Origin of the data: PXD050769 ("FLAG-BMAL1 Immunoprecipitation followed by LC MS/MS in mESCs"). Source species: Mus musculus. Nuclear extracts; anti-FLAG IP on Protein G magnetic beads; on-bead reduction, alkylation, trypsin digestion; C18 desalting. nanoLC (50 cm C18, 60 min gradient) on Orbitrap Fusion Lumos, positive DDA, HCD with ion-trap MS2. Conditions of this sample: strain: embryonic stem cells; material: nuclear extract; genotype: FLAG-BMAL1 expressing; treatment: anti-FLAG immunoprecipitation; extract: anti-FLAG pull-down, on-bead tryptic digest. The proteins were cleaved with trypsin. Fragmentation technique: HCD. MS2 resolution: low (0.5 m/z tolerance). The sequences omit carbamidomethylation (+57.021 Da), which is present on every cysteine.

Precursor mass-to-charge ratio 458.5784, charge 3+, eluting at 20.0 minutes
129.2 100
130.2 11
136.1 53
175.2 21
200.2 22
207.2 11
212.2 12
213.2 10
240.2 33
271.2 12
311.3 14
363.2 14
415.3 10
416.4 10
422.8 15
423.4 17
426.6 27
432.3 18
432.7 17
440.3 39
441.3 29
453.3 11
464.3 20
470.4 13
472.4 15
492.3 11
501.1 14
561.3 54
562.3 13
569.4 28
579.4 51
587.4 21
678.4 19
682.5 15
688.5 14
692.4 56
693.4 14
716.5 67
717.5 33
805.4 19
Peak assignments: y(5) = 692.4; y(4) = 561.3; b(6) = 569.4; b(2) = 200.2; y(1) = 175.2; y(6) = 805.4; y(3) = 432.3; b(7) = 682.5; y(5) isotope = 693.4; b(3)-NH3 = 311.3; b(5) = 470.4; y(4) isotope = 562.3
ID: AKQAAVLMEQER
Confidence in the match: 99%
Runners-up: none close
PTMs: none; Molecular formula: C57H100N18O19S; Share of listed intensity explained: 29%; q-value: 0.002; Source protein: Splicing factor 3B subunit 2 (Sf3b2, Q3UJB0); Position in protein: 164-175; Protein's organism: Mus musculus; Measured neutral mass: 1372.713 Da; Stretches of unproven order: A1-K2, Q3-A5, Q10-E11